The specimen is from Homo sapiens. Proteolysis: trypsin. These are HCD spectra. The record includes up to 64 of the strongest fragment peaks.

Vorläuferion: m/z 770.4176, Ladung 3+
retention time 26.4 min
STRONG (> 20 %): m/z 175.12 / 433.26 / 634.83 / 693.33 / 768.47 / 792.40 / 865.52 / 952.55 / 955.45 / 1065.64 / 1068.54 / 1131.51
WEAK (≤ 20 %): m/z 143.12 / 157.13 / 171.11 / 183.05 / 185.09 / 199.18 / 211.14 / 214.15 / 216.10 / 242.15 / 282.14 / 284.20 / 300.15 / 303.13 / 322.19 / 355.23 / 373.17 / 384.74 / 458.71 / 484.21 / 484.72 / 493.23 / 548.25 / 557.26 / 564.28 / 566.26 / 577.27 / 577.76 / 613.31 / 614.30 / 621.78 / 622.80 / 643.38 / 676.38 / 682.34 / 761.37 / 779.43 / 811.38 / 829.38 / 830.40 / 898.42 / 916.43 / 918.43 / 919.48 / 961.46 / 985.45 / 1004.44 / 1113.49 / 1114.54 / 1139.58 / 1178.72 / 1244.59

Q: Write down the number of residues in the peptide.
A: Number of residues: 21.

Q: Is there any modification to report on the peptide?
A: Yes, this peptide carries acetylation on the N-terminus.

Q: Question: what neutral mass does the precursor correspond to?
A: 2308.231 Da, calculated as (m/z − 1.00728) × 3.

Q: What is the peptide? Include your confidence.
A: [+42.0106]-KALEESESSQLISPPLAQAIR, probability 0.99

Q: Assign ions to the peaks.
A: y1 at 175.12; y7 at 768.47; y7++ at 384.74; y8 at 865.52; y8++ at 433.26; y9 at 952.55; y10 at 1065.64; y11 at 1178.72; b1 at 171.11; b2 at 242.15; b3 at 355.23; b5 at 613.31; b7 at 829.38; b8 at 916.43; b8++ at 458.71; b10 at 1131.51; b10++ at 566.26; b11 at 1244.59; b11++ at 622.80; b6-H2O at 682.34; b7-H2O at 811.38; b8-H2O at 898.42; b9-H2O at 985.45; b9-H2O++ at 493.23; b10-H2O at 1113.49; b10-H2O++ at 557.26; a1 at 143.12; a2 at 214.15; SP internal at 185.09; PL internal at 211.14; SQ internal at 216.10; SPP internal at 282.14; SSQ internal at 303.13

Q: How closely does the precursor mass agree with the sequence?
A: With a calculated m/z of 770.4164, the error comes to +1.5 ppm.